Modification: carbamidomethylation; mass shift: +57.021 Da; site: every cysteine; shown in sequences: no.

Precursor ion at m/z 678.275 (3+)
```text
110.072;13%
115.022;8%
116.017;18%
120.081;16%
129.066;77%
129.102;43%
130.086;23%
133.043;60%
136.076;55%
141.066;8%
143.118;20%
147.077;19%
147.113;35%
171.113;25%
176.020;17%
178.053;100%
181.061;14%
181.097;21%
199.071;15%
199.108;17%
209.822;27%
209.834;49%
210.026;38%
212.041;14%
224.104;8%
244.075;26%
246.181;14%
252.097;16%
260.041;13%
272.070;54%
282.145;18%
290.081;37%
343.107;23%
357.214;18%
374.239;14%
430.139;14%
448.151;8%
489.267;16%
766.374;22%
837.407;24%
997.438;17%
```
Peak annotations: {"y1 +K": 147.113, "y2 +V": 246.181, "y3 +Q": 374.239, "y4 +D": 489.267, "y6 +NY": 766.374, "y7 +A": 837.407, "y8 +C": 997.438, "b2 +EC": 290.081, "b4 +AS": 448.151, "y1-H2O": 129.102, "y1-NH3": 130.086, "y3-NH3": 357.214, "b2-H2O": 272.070, "b3-H2O": 343.107, "b4-H2O": 430.139, "imm. C(cam)": 133.043, "imm. Y": 136.076}
First choice: ECASECPTTCANYDQVK, confident
Modified residues: only the fixed ones
Calculated monoisotopic mass: 2031.7972 Da
Matched intensity: 44%
Backbone bonds with an ion: 9 of 16
Observed mass: 2031.803 Da

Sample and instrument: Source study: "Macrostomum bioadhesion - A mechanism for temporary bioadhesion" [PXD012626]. The sample comes from Macrostomum lignano. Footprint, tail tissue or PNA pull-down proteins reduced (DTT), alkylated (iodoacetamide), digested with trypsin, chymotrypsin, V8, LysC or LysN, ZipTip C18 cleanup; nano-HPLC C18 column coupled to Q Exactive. Recorded for this sample: strain: DV1; material: adhesive footprints. The digesting enzyme was trypsin. MS2 spectra: HCD, acquired on Q Exactive.